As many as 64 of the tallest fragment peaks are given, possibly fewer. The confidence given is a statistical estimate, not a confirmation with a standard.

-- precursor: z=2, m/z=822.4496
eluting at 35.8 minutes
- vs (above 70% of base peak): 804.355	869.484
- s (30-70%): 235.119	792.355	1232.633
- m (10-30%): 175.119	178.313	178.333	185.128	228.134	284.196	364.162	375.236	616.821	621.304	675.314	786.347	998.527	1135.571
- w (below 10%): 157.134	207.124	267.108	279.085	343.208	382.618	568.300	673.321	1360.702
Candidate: ALVQPHEPGATTVPAR - confident
PTMs: none
Theoretical neutral mass: 1642.8791 Da
Precursor error: +3.4 ppm
Cleavages seen: 8 of 15
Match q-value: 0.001
Neutral mass: 1642.885 Da
Order taken from the database: A1-L2, P8-V13, P14-A15
Annotation:
| m/z | ion |
|---|---|
| 869.484 | y9 |
| 1232.633 | y12 |
| 235.119 | int. PH |
| 998.527 | y10 |
| 185.128 | b2 |
| 364.162 | int. PHE |
| 616.821 | y12++ |
| 175.119 | y1 |
| 1135.571 | y11 |
| 228.134 | int. VQ |
| 284.196 | b3 |
| 343.208 | y3 |
| 157.134 | a2 |
| 568.300 | y11++ |
| 207.124 | int. PH-CO |
| 1360.702 | y13 |
| 267.108 | int. HE |

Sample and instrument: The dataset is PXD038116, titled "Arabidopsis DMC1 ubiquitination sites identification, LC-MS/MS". Experimental condition: organism: Arabidopsis thaliana; material: recombinant DMC1 protein purified from Escherichia coli; treatment: in vitro ubiquitination assay. Digestion was done with trypsin. Source instrument: Orbitrap Fusion Lumos.